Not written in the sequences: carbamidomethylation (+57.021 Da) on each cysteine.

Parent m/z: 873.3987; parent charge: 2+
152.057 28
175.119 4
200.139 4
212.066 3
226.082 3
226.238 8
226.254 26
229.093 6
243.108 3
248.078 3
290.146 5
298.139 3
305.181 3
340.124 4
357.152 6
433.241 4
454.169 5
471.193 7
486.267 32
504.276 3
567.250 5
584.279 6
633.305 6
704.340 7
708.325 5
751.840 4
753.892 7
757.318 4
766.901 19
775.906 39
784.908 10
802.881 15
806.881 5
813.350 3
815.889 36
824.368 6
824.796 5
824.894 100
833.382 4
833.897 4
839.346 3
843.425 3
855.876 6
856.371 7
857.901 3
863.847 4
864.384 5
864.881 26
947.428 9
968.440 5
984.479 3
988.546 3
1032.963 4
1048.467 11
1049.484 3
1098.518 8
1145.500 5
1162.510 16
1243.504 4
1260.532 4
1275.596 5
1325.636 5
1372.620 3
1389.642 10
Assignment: NNQNLNTNEAM(ox)PVDR
Conf.: 0.99
Other candidates: none in contention
Modified residues: oxidation on M11
Chemical formula: C68H112N24O28S
Precursor error: +1.7 ppm
Explained intensity: 35%
Backbone bonds with an ion: 12 of 14
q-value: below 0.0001
Residues the ladder does not order: P12-V13
Peak labels:
  486.267 y4
  864.881 parent-NH3++
  1162.510 y10
  1048.467 y9
  1389.642 y12
  947.428 y8
  1098.518 y10-CH4SO
  704.340 y6
  471.193 b4
  633.305 y5
  357.152 b3
  584.279 b5
  229.093 b2
  1275.596 y11
  864.384 parent-H2O++
  567.250 b5-NH3
  290.146 y2
  454.169 b4-NH3
  1325.636 y12-CH4SO
  175.119 y1
  340.124 b3-NH3
  833.382 y7
  1243.504 b11-NH3
  1260.532 b11
  984.479 y9-CH4SO
  1372.620 y12-NH3
  212.066 b2-NH3

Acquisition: Sample origin: Arabidopsis thaliana. Sample details: strain: Col-0; genotype: wild type; material: root; treatment: abscisic acid (ABA); dose: 50 µM; time: 0 min; extract: phosphopeptide enrichment (HAMMOC). The sample was digested using trypsin. Fragment spectra were generated by HCD and measured on Q Exactive.